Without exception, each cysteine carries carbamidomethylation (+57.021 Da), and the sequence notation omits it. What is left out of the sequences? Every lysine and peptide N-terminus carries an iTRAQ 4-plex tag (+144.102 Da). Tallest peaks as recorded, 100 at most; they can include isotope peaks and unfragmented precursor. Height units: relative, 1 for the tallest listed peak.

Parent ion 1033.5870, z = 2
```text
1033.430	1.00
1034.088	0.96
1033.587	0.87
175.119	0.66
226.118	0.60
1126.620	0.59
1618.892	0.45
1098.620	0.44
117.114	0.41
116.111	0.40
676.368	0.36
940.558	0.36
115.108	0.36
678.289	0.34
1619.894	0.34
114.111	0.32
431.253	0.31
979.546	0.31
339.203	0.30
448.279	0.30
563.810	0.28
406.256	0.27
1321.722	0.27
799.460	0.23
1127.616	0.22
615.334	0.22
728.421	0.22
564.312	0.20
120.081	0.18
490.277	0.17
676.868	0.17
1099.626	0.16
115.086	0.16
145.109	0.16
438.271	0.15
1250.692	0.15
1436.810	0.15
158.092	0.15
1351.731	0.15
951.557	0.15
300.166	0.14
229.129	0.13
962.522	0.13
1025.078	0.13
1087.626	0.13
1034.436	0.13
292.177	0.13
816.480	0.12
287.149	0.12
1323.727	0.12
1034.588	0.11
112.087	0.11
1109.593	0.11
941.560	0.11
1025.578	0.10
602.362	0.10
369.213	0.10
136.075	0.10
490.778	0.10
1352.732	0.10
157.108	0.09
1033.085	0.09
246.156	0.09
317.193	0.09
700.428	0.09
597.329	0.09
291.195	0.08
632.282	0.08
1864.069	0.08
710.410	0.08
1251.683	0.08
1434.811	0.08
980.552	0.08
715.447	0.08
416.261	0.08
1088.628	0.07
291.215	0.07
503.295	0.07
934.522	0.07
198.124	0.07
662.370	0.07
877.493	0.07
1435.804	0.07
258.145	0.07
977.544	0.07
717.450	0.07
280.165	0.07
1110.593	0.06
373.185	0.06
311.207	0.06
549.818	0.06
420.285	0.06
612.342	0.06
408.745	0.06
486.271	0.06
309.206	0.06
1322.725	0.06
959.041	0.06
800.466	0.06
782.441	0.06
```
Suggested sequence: FRPSIAYFPQIVSVAAR
Match confidence: firm
Other possibilities: n/a
Formula: C95[13C]3H152N25[15N]O23
Calculated mass: 2065.1595 Da
Precursor error: -0.0 ppm
Matched intensity: 79%
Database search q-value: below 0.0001
Protein: Isochorismatase domain-containing protein 2A (Isoc2a, P85094)
Precursor neutral mass: 2065.159 Da
Order taken from the database: P3-S4
Peak annotations: 112.087 imm R-NH3, 114.111 reporter, 115.108 reporter, 116.111 reporter, 117.114 reporter, 120.081 imm F, 136.075 imm Y, 145.109 cleaved tag, 157.108 y1-H2O, 158.092 y1-NH3, 175.119 y1, 198.124 int(PQ-CO), 226.118 int(PQ), 229.129 y2-NH3, 246.156 y2, 258.145 int(SVA), 292.177 b1, 300.166 y3-NH3, 317.193 y3, 339.203 int(PQI), 369.213 int(PSIA), 373.185 int(FPQ), 416.261 y4, 420.285 a2, 431.253 b2-NH3, 438.271 int(PQIV), 448.279 b2, 486.271 y5-NH3, 503.295 y5, 563.810 b8^2, 564.312 b8^2 iso1, 602.362 y6, 612.342 b9^2, 615.334 b4-NH3, 676.368 b10^2, 676.868 b10^2 iso1, 715.447 y7, 728.421 b5-NH3, 782.441 b12^2, 799.460 b6-NH3, 800.466 b6-NH3 iso1, 816.480 b6, 940.558 y9, 941.560 y9 iso1, 951.557 a7, 962.522 b7-NH3, 979.546 b7, 980.552 b7 iso1, 1025.078 p-NH3^2, 1025.578 p-NH3^2 iso1, 1033.587 p^2, 1034.088 p^2 iso1, 1034.588 p^2 iso2, 1087.626 y10, 1088.628 y10 iso1, 1098.620 a8, 1099.626 a8 iso1, 1109.593 b8-NH3, 1110.593 b8-NH3 iso1, 1126.620 b8, 1127.616 b8 iso1, 1250.692 y11, 1321.722 y12, 1322.725 y12 iso1, 1323.727 a10, 1351.731 b10, 1352.732 b10 iso1, 1434.811 y13, 1435.804 y13 iso1, 1618.892 y15, 1619.894 y15 iso1

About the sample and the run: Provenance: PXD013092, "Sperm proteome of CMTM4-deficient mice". Sample origin: Mus musculus. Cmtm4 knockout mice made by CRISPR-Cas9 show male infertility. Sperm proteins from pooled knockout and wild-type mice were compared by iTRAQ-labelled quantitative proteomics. Experimental condition: material: sperm; itraq mix: Cmtm4 knockout and wild type. The peptides come from proteins digested with trypsin. Instrument used: Q Exactive.